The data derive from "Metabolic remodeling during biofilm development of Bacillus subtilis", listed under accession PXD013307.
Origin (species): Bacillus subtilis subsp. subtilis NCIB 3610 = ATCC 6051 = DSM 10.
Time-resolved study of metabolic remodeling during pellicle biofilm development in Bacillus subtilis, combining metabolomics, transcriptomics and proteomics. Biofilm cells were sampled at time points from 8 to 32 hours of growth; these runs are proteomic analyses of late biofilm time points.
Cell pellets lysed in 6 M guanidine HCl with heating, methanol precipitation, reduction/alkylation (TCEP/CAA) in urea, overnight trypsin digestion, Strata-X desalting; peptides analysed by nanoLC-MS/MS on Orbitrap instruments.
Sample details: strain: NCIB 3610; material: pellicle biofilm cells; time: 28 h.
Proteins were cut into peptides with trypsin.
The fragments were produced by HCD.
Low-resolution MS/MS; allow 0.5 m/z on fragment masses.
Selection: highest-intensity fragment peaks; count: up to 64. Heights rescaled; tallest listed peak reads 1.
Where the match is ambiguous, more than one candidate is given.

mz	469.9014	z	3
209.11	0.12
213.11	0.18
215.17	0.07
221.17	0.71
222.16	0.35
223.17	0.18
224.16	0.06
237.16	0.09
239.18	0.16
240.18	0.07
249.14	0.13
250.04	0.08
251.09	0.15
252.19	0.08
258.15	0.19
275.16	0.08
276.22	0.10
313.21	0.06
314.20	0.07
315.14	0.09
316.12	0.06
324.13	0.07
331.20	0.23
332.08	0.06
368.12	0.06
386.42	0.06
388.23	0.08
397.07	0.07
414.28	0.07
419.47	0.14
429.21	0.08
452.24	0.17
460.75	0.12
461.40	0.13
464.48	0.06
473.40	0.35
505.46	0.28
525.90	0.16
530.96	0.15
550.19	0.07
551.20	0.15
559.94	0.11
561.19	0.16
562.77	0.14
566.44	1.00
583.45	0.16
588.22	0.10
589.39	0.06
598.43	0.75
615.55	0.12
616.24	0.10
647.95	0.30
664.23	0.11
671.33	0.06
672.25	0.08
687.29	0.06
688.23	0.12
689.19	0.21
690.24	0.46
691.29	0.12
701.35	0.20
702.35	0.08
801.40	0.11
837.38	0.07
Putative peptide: LVADSM(+15.99)SELDRR (confident, 99%)
Precursor error: -0.0 ppm | Cleavages seen: 7 of 11 | From protein: Uncharacterized protein YceH (yceH, O34833) | Position in protein: 273-284 | Observed mass: 1406.682 Da
Ion assignments: b2 (213.11); y2-H2O (313.21); y2-NH3 (314.20); y2 (331.20); y6^2 (388.23); y3-NH3 (429.21); y8^2 (505.46); y9^2 (562.77); y10^2 (598.43); y11^2 (647.95); y5-NH3 (671.33); y5 (688.23)